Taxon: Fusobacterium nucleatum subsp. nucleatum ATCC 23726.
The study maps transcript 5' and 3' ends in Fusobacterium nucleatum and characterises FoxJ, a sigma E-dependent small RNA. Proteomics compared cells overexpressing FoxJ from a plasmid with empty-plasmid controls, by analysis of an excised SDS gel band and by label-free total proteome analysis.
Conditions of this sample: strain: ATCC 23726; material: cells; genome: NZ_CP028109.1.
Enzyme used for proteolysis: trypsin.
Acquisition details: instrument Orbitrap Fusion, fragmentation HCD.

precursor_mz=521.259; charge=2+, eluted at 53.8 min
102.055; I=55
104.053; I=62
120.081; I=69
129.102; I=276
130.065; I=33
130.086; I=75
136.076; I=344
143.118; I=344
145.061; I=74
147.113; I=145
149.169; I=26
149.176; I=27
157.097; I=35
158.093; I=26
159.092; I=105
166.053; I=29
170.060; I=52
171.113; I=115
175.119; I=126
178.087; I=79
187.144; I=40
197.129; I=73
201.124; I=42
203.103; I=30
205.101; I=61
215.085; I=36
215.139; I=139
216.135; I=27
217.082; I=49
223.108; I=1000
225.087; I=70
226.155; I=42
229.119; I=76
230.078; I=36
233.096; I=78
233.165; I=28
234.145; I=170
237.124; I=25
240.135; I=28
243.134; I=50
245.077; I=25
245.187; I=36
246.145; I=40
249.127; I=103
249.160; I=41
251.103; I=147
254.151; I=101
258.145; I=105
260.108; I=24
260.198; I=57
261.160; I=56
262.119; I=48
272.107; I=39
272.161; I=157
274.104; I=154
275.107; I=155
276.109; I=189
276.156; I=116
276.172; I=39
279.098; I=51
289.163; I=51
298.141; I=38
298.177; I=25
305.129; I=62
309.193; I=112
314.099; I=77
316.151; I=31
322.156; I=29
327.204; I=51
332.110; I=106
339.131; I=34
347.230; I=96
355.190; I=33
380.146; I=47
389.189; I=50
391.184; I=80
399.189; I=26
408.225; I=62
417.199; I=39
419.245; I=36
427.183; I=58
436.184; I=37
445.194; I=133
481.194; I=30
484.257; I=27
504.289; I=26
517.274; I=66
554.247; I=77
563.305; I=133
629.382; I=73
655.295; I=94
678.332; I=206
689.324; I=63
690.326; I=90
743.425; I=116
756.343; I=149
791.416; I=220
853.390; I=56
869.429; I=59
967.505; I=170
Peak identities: y1 +K = 147.113; y2 +S = 234.145; y3 +I = 347.230; y5 +SE = 563.305; y6 +D = 678.332; y7 +I = 791.416; b2 +SY = 251.103; y1-18 = 129.102; y1-17 = 130.086; y2-18 = 216.135; b2-18 = 233.096; a2 = 223.108; IDS-18 internal = 298.141; DSE-18 internal = 314.099; IDS internal = 316.151; DSE internal = 332.110; SEIS internal = 417.199; IDSE internal = 445.194; imm. E = 102.055; imm. Y = 136.076
Interpretation: SYIDSEISK
P(correct): 0.99
Modified residues: none
Elemental formula: C45H72N10O18
Monoisotopic mass: 1040.5026 Da
Explained intensity: 38%
Bonds covered: 6 of 8
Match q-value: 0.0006
Protein's organism: Fusobacterium nucleatum
Residues whose order the peaks leave open: S1-Y2, S5-E6
Apparently also in the isolation window: GIITTYDEK, charge 2, m/z 520.27; its peaks: b2 = 171.113; y2 = 276.156; y3 = 391.184; y4 = 554.247; y5 = 655.295; y6 = 756.343; y7 = 869.429